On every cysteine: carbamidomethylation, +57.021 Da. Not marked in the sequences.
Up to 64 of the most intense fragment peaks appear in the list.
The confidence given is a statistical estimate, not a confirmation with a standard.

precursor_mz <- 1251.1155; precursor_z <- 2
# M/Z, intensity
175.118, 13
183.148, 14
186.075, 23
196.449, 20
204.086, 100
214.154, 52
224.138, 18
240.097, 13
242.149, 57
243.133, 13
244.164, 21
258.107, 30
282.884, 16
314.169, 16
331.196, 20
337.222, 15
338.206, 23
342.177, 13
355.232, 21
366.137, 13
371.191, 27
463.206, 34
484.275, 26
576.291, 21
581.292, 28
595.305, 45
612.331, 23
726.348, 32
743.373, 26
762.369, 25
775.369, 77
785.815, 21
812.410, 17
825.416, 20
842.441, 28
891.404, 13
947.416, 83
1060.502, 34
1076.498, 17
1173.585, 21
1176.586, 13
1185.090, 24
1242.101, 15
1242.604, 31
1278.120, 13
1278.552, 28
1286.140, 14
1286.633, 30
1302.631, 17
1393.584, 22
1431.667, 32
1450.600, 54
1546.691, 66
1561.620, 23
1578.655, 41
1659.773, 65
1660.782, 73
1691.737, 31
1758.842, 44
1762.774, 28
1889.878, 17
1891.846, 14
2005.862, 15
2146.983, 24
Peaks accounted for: 244.164 (y2); 331.196 (y3); 581.292 (y5); 775.369 (y7); 947.416 (y9); 1060.502 (y10); 1173.585 (y11); 1302.631 (y12); 1431.667 (y13); 1546.691 (y14); 1659.773 (y15); 1758.842 (y16); 1889.878 (y17); 2146.983 (y19); 242.149 (b2); 355.232 (b3); 484.275 (b4); 612.331 (b5); 743.373 (b6); 842.441 (b7); 314.169 (y3-NH3); 224.138 (b2-H2O); 337.222 (b3-H2O); 338.206 (b3-NH3); 595.305 (b5-NH3); 726.348 (b6-NH3); 825.416 (b7-NH3); 214.154 (a2); 1242.101 (parent-H2O^2); 1242.604 (parent-NH3^2); 240.097 (internal EQ-H2O); 243.133 (internal IE); 258.107 (internal EQ); 371.191 (internal IEQ); 1660.782 (y15 iso1)
Peptide candidates:
1. QIIEQMVIDEELLGDGHSYSPK (prob. 0.99)
Mods: none
Molecular formula: C109H173N27O38S
Monoisotopic mass: 2500.2156 Da
Precursor error: +0.4 ppm
Order taken from the database: Q1-I2, G14-D15, G16-H17, S18-Y19, P21-K22
Another precursor seems to contribute: ALEALNEALQGDSDNAEWLCQR (2+), giving 175.118 (y1); 463.206 (y3); 576.291 (y4); 762.369 (y5); 812.410 (b8); 891.404 (y6); 1278.552 (y10); 1450.600 (y12); 1578.655 (y13); 1691.737 (y14); 1762.774 (y15); 2005.862 (y17)

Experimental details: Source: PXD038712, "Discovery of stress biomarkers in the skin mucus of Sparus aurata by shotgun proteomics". Sample organism: Sparus aurata. Sample details: material: skin mucus; treatment: hypoxia. Proteins were cut into peptides with trypsin. Source instrument: Q Exactive.